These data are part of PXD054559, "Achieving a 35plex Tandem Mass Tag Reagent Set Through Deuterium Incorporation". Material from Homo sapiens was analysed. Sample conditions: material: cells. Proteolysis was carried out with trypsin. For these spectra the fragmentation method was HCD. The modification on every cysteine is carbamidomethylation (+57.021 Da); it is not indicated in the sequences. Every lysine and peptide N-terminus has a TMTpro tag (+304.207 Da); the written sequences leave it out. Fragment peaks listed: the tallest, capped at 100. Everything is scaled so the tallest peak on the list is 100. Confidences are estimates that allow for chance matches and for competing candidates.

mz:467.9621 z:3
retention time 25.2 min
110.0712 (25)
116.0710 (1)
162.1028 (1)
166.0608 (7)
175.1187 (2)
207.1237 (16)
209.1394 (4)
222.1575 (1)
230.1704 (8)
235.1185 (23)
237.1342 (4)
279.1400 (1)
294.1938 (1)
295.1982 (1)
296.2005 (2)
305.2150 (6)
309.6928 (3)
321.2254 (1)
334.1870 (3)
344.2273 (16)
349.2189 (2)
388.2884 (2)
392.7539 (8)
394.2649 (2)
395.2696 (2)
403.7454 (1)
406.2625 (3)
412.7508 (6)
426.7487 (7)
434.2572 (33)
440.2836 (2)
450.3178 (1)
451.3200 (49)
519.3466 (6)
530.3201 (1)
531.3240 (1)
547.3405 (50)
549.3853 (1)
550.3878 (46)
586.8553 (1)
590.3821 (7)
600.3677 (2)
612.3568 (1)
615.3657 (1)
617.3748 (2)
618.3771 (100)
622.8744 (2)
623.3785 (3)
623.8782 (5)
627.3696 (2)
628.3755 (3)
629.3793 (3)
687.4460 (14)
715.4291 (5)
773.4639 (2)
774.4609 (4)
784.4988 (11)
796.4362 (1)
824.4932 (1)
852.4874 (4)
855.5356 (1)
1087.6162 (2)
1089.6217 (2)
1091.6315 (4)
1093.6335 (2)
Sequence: ELAPHVK (99%)
Molecular formula: C52[13C]14H110N12[15N]4O16
Calculated monoisotopic mass: 1400.8637 Da
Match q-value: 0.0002
Protein match: Spartin (SPART, Q8N0X7)
Protein positions: 508-514
Taxon: Homo sapiens
Measured neutral mass: 1400.864 Da
Ions assigned: y1 (451.3200), y2 (550.3878), y3 (687.4460), y3(2+) (344.2273), y4 (784.4988), y4(2+) (392.7539), y5 (855.5356), b1 (434.2572), b2 (547.3405), b3 (618.3771), b4 (715.4291), b5 (852.4874), b5(2+) (426.7487), b3-H2O (600.3677), a1 (406.2625), a2 (519.3466), a3 (590.3821), a5 (824.4932), PH-CO internal (207.1237), HV-CO internal (209.1394), PH internal (235.1185), HV internal (237.1342), PHV internal (334.1870), H immonium (110.0712), tag ion (305.2150)